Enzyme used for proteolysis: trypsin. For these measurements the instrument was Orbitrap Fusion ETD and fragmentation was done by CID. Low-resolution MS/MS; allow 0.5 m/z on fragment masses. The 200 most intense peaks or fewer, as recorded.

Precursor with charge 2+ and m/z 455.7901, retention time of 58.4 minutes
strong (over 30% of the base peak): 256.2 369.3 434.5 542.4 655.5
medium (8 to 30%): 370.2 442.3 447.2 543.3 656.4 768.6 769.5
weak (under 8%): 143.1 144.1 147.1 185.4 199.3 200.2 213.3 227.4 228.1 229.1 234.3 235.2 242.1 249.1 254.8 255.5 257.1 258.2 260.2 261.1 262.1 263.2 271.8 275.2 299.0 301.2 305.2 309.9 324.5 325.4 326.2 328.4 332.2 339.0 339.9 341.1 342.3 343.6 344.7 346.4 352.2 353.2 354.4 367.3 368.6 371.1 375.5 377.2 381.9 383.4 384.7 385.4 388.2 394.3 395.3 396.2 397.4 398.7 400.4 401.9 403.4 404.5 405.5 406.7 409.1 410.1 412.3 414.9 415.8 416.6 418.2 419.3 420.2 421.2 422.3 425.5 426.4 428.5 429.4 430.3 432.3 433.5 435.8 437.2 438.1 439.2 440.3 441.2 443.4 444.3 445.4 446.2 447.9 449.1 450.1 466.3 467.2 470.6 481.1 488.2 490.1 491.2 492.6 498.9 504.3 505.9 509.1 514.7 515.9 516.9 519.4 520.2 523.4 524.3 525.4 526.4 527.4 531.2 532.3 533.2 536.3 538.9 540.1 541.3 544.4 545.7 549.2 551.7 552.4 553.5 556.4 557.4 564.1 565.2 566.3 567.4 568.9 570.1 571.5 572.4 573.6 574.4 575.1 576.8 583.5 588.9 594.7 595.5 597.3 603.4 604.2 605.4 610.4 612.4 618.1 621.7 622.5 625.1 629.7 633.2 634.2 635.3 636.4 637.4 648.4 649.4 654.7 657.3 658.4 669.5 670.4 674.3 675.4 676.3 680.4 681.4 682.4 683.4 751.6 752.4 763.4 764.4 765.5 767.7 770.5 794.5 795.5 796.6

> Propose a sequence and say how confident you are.
[Carbamyl]-VLLPGLQK
Certainty: 0.90

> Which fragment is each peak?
[(143.1, "b1"), (256.2, "b2"), (369.3, "b3"), (370.2, "b3 13C"), (384.7, "y7++"), (445.4, "y4"), (542.4, "y5"), (543.3, "y5 13C"), (655.5, "y6"), (656.4, "y6 13C"), (768.6, "y7"), (769.5, "y7 13C")]

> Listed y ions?
y4, y5, y6 and y7.

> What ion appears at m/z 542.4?
m/z 542.4 is assigned as y5, that is, the last 5 residues (PGLQK), charge 1+.

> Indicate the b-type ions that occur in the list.
b1, b2 and b3.